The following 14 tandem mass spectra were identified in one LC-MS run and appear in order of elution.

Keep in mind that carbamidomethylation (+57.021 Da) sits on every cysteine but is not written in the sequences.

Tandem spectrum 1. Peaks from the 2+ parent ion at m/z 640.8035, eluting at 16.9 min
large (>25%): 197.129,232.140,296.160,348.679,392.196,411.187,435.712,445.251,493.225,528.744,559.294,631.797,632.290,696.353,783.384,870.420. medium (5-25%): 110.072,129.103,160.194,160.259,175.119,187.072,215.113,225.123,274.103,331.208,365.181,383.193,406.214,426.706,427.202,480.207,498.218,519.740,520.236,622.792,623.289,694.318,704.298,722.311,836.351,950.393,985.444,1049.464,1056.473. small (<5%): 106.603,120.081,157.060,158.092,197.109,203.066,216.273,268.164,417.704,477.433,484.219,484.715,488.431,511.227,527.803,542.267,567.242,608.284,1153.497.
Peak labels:
y1	175.119
y2	232.140
y3	331.208
y4	445.251
y5	559.294
y6	696.353
y6^2	348.679
y7	783.384
y7^2	392.196
y8	870.420
y8^2	435.712
y9	985.444
y9^2	493.225
y10	1056.473
y10^2	528.744
b2	225.123
b3	296.160
b4	411.187
b5	498.218
b7	722.311
b8	836.351
b9	950.393
b10	1049.464
y1-NH3	158.092
y2-NH3	215.113
y5-NH3	542.267
y7-H2O^2	383.193
y8-H2O^2	426.706
y8-NH3^2	427.202
y9-H2O^2	484.219
y9-NH3^2	484.715
y10-H2O^2	519.740
y10-NH3^2	520.236
b5-H2O	480.207
b6-H2O	567.242
b7-H2O	704.298
a2	197.129
a3	268.164
a7	694.318
precursor-H2O^2	631.797
precursor-NH3^2	632.290
int AD	187.072
int DS	203.066
int ADS	274.103
imm. H	110.072
Call: (-17.03)-QIADSSHNNVGR
Confidence: confident, 99%
Close rivals: -
Molecular formula: C51H81N19O20

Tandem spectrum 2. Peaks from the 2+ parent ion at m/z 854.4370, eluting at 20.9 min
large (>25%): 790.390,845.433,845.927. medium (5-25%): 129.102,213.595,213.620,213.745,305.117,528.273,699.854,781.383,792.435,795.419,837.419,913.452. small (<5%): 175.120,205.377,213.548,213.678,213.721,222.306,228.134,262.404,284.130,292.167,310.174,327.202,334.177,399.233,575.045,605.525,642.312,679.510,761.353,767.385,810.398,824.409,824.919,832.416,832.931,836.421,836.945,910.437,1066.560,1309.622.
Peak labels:
y2	310.174
y7	795.419
y8	910.437
y9	1066.560
y11	1309.622
b3	399.233
b5	642.312
b7	913.452
b12^2	699.854
b13^2	781.383
y1-H2O	129.102
y13-H2O^2	767.385
precursor-H2O^2	845.433
precursor-NH3^2	845.927
Call: RLENERDELTAAYK
Confidence: probable, 90%
Close rivals: -
Molecular formula: C72H118N22O26

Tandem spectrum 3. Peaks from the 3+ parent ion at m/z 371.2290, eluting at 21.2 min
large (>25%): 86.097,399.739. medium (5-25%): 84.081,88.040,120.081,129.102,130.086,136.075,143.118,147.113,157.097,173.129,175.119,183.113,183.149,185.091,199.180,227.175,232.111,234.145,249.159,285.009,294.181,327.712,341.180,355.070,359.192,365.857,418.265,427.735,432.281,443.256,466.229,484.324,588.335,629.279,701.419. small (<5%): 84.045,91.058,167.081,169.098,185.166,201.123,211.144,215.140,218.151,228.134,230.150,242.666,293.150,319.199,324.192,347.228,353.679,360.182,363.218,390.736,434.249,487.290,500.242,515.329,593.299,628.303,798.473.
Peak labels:
y1	147.113
y3	359.192
y4	487.290
y5	588.335
y6	701.419
y7	798.473
y7^2	399.739
y8^2	443.256
b2	227.175
y1-H2O	129.102
y1-NH3	130.086
y3-H2O	341.180
y7-H2O^2	390.736
y8-H2O^2	434.249
a2	199.180
imm. K-NH3	84.081
imm. L/I	86.097
imm. D	88.040
Call: LLSPITKPDK
Confidence: confident, 99%
Close rivals: -
Molecular formula: C51H90N12O15

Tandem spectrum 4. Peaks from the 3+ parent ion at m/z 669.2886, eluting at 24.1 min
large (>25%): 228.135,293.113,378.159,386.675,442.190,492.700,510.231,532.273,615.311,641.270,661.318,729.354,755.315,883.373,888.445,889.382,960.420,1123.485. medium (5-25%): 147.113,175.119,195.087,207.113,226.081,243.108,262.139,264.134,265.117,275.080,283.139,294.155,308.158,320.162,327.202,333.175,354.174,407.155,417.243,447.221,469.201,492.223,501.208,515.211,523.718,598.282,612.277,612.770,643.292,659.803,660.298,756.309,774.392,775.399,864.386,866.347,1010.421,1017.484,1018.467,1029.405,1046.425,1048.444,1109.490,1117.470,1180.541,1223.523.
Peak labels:
y1	147.113
y2	262.139
y3	333.175
y4	447.221
y6	615.311
y6^2	308.158
y7	729.354
y8	889.382
y9	960.420
y10	1123.485
b2	195.087
b3	294.155
b5	510.231
b6	641.270
b7	755.315
b7^2	378.159
b8	883.373
b8^2	442.190
b9	1046.425
b9^2	523.718
b10	1117.470
y6-NH3	598.282
b5-H2O	492.223
b8-NH3	866.347
b9-NH3	1029.405
b9-NH3^2	515.211
int NQ	243.108
int CN	275.080
int NPA	283.139
int PANA	354.174
int PANAD	469.201
Call: HGVTDMNQYACNPANADK
Confidence: confident, 99%
Close rivals: -
Molecular formula: C81H124N26O30S2

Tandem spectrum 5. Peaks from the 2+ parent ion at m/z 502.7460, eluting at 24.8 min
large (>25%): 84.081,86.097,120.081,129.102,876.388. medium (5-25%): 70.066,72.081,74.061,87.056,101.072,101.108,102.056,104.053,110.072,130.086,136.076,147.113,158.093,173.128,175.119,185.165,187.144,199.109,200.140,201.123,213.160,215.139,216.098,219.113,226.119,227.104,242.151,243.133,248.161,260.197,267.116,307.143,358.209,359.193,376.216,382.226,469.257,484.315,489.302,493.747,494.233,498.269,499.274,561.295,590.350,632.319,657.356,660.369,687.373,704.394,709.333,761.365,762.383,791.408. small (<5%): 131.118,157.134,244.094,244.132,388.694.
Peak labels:
y1	175.119
y3	469.257
y4	632.319
y5	761.365
y6	876.388
b2	244.132
y1-NH3	158.093
b2-H2O	226.119
b2-NH3	227.104
a1	101.108
precursor-H2O^2	493.747
precursor-NH3^2	494.233
imm. K-NH3	84.081
imm. E	102.056
imm. F	120.081
imm. Y	136.076
Call: KDEYFFR
Confidence: confident, 99%
Close rivals: -
Molecular formula: C48H65N11O13

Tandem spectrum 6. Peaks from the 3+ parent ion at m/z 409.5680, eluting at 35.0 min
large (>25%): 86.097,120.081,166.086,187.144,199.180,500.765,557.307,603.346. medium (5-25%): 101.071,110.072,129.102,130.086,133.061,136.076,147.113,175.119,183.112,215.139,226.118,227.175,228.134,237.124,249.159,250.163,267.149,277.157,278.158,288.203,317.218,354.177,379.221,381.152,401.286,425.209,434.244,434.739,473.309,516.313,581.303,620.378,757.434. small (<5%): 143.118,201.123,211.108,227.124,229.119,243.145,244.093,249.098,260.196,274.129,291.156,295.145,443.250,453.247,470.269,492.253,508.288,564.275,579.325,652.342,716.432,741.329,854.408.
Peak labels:
y1	147.113
y2	260.196
y3	317.218
y5	473.309
y6	620.378
y7	757.434
y7^2	379.221
y8^2	443.250
y9^2	500.765
y10^2	557.307
b2	227.175
y1-H2O	129.102
y1-NH3	130.086
y6-NH3	603.346
y8-NH3^2	434.739
y9-NH3^2	492.253
a2	199.180
int LD-CO	201.123
int LD	229.119
int DQ	244.093
int DQH	381.152
imm. L/I	86.097
imm. Q	101.071
imm. H	110.072
imm. F	120.081
Call: LLDQHFGVGLK
Confidence: confident, 99%
Close rivals: -
Molecular formula: C57H91N15O15

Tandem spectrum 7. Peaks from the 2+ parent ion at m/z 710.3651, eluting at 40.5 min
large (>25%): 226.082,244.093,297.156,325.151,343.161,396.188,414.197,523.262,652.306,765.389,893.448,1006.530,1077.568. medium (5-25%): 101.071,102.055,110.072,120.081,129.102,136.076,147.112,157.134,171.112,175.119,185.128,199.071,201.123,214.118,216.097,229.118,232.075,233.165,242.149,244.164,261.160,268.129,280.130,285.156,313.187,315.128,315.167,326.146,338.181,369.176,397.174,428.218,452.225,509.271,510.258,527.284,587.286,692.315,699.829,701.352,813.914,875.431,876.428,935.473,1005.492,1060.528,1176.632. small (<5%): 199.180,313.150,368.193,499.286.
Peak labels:
y1	175.119
y2	338.181
y3	452.225
y4	523.262
y5	652.306
y6	765.389
y7	893.448
y8	1006.530
y9	1077.568
y10	1176.632
b2	244.093
b3	343.161
b4	414.197
b5	527.284
y7-H2O	875.431
y7-NH3	876.428
b2-H2O	226.082
b3-H2O	325.151
b4-H2O	396.188
b4-NH3	397.174
b5-H2O	509.271
b5-NH3	510.258
a1	102.055
a2	216.097
a3	315.167
a5	499.286
int AL-CO	157.134
int VA	171.112
int AL	185.128
int NV	214.118
int LQ	242.149
int NVA	285.156
int ALQ	313.187
int EAN	315.128
imm. Q	101.071
imm. Y	136.076
Call: ENVALQLEANYR
Confidence: confident, 99%
Close rivals: -
Molecular formula: C61H98N18O21

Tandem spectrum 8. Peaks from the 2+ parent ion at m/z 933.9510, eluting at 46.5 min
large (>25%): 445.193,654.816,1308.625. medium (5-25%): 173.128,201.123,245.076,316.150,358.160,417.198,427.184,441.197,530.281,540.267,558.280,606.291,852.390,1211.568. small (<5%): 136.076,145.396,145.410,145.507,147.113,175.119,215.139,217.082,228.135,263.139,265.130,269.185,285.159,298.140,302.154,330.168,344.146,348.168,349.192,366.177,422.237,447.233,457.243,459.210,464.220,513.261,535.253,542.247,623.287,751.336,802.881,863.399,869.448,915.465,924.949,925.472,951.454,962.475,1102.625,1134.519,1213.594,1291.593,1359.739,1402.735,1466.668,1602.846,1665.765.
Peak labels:
y1	175.119
y5	623.287
y6	751.336
y7	852.390
y8	951.454
y10	1211.568
y10^2	606.291
y11	1308.625
y11^2	654.816
y14	1665.765
b2	201.123
b3	316.150
b4	445.193
b5	558.280
y11-NH3	1291.593
b3-H2O	298.140
b4-H2O	427.184
b5-H2O	540.267
a2	173.128
a4	417.198
a5	530.281
precursor-NH3^2	924.949
int DE-CO	217.082
int DE	245.076
int YV	263.139
int VDE	344.146
int DEI	358.160
int PPYV	457.243
imm. Y	136.076
Call: TVDEIPPYVTQSTMER via the M+1 peak
Confidence: probable, 90%
Close rivals: -
Molecular formula: C80H128N20O29S

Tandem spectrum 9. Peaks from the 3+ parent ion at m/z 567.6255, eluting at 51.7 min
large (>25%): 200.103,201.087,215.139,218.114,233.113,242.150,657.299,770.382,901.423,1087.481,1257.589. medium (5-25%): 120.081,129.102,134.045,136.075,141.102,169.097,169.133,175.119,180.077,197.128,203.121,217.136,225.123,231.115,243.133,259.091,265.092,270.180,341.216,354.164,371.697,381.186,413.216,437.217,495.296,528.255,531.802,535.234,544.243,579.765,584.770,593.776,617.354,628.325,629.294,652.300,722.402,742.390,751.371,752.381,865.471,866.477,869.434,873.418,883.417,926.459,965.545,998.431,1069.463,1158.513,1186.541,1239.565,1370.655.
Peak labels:
y2	218.114
b2	243.133
b9	1087.481
b9^2	544.243
b10	1186.541
b10^2	593.776
b11	1257.589
b11^2	629.294
b12	1370.655
b13^2	742.390
y2-H2O	200.103
y2-NH3	201.087
b2-H2O	225.123
b3-H2O	354.164
b8-H2O	998.431
b9-H2O	1069.463
b9-H2O^2	535.234
b10-H2O^2	584.770
b11-H2O	1239.565
a2	215.139
int AVA	242.150
Call: ELEEEKEEAVAIIQA
Confidence: probable, 90%
Close rivals: -
Molecular formula: C73H121N17O29

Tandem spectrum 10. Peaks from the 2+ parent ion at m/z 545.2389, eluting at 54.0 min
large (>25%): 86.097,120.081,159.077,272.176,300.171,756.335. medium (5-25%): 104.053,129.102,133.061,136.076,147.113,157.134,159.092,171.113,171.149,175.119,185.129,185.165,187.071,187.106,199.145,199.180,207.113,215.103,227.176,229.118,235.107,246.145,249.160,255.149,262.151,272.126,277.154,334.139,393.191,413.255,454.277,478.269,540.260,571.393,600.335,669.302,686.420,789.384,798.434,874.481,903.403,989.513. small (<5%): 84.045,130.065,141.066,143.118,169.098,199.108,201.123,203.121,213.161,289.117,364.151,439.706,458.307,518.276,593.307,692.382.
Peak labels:
y1	175.119
y2	262.151
y3	393.191
y4	540.260
y5	669.302
y6	756.335
y7	903.403
b2	187.071
b3	334.139
a2	159.077
int FS-CO	207.113
int FS	235.107
int FSE	364.151
imm. E-H2O	84.045
imm. M	104.053
imm. F	120.081
Call: DAFSEFMSR
Confidence: confident, 99%
Close rivals: -
Molecular formula: C47H68N12O16S

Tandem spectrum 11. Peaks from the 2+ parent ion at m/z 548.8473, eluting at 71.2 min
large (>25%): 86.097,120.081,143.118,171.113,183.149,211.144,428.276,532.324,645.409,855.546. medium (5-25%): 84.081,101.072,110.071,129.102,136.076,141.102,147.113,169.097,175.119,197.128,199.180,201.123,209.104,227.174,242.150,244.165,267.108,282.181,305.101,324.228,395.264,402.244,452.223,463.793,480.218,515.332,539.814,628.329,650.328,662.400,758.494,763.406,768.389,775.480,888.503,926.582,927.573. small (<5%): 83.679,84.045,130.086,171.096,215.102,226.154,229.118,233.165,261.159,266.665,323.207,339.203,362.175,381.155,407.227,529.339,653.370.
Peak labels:
y1	175.119
y4	532.324
y5	645.409
y5^2	323.207
y6	758.494
y7	855.546
y7^2	428.276
y8	926.582
y8^2	463.793
b2	171.113
b3	242.150
b4	339.203
a2	143.118
int AP-CO	141.102
int AP	169.097
int PI-CO	183.149
int IL-CO	199.180
int PI	211.144
int IL	227.174
int IF-CO	233.165
int IF	261.159
int IAP	282.181
int PIL	324.228
int IAPI	395.264
imm. L/I	86.097
imm. F	120.081
Call: GIAPILPIFR
Confidence: confident, 99%
Close rivals: -
Molecular formula: C54H89N13O11
Probable second peptide in the scan: AKLDEALQLFLLNR (3+), giving y3 402.244, y4 515.332, b6 628.329, y5 662.400, y6 775.480

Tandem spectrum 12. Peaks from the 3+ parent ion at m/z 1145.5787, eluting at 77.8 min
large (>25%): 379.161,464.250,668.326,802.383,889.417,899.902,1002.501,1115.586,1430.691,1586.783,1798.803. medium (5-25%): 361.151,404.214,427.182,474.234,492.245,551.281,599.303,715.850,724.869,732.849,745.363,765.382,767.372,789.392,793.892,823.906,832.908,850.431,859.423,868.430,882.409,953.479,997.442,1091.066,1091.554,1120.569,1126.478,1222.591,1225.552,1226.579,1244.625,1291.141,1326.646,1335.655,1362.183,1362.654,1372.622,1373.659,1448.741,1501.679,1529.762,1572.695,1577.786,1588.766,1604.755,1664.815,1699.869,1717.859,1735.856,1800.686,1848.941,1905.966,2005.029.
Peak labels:
y4	404.214
y5	551.281
y7	745.363
y8	802.383
y9	889.417
y10	1002.501
y11	1115.586
y12	1244.625
y13	1373.659
y14	1430.691
y14^2	715.850
y15	1529.762
y15^2	765.382
y16	1586.783
y16^2	793.892
y17	1699.869
y17^2	850.431
y24^2	1222.591
y25^2	1291.141
y26^2	1326.646
y27^2	1362.183
y31^2	1604.755
b5	599.303
b10	1120.569
b12	1335.655
b12^2	668.326
b13	1448.741
b13^2	724.869
b14	1577.786
b14^2	789.392
b15	1664.815
b15^2	832.908
b16	1735.856
b16^2	868.430
b17	1848.941
b18	1905.966
b18^2	953.479
b19	2005.029
b15-H2O^2	823.906
b16-H2O	1717.859
b16-H2O^2	859.423
Call: ILENELAAHESQLESALGVGEELISGGHFGAEK
Confidence: confident, 99%
Close rivals: -
Molecular formula: C149H236N40O53

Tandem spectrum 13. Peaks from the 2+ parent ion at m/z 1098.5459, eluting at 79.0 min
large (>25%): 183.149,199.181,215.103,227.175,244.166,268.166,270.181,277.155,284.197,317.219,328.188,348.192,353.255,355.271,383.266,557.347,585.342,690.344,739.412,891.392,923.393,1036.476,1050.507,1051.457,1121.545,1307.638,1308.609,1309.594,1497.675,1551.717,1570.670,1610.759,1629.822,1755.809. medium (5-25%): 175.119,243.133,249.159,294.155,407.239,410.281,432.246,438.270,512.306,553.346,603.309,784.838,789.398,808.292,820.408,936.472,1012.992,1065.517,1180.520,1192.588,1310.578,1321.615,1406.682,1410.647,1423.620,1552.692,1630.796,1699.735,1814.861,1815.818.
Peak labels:
y1	175.119
y7	820.408
y9	1050.507
y10	1121.545
y11	1192.588
y12	1321.615
y14	1551.717
y16	1755.809
b2	215.103
b3	328.188
Call: DVLLGFTEEAATELDTTQSR
Confidence: probable, 90%
Close rivals: -
Molecular formula: C93H150N24O37
Probable second peptide in the scan: IIGVIEFDGSIFNENGMDPK (2+), giving b2 227.175, y2 244.166, b3 284.197, b4 383.266, y9 1051.457, y13 1423.620, y15 1699.735

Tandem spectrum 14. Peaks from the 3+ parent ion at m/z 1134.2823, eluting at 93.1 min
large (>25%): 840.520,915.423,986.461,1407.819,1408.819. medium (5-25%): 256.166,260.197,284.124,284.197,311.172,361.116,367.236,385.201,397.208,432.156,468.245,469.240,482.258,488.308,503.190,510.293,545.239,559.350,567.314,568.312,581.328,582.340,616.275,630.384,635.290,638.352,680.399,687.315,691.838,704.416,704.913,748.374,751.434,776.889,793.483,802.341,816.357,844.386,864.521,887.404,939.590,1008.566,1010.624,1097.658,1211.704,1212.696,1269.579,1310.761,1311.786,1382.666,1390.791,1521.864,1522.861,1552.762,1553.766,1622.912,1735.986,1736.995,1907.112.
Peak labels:
y2	260.197
y4	488.308
y5	559.350
y6	630.384
y8	840.520
y9	939.590
y10	1010.624
y11	1097.658
y12	1211.704
y13	1310.761
y14	1407.819
y14^2	704.416
y15	1521.864
y16	1622.912
y17	1735.986
b3	256.166
b5	545.239
b6	616.275
b7	687.315
b8	816.357
b9	915.423
b10	986.461
b13	1269.579
b14	1382.666
b16	1552.762
y14-NH3	1390.791
int APD	284.124
int LIG	284.197
int NPV	311.172
int AEC	361.116
int EVAP	397.208
int AECA	432.156
int PVNSA	469.240
int PIAAE	482.258
int PDALI	510.293
int PDALIG	567.314
int PVNSAV	568.312
int PIAAEV	581.328
y14^2 M+1	704.913
y14 M+1	1408.819
y15 M+1	1522.861
b16 M+1	1553.766
y17 M+1	1736.995
Call: ALAECAAEVAPDALIGIITNPVNSAVPIAAEVLK
Confidence: confident, 99%
Close rivals: -
Molecular formula: C151H254N38O48S

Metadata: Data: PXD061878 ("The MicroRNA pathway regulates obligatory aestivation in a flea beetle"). In terms of species, the sample is from Psylliodes chrysocephalus. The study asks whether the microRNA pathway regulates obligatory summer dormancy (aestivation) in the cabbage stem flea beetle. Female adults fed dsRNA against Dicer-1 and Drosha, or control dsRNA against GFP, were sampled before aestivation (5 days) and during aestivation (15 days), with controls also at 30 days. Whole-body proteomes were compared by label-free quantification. Recorded for this sample: material: whole body, adult females (pool of 4). For digestion, trypsin was used. Instrument: Q Exactive; fragmentation: HCD.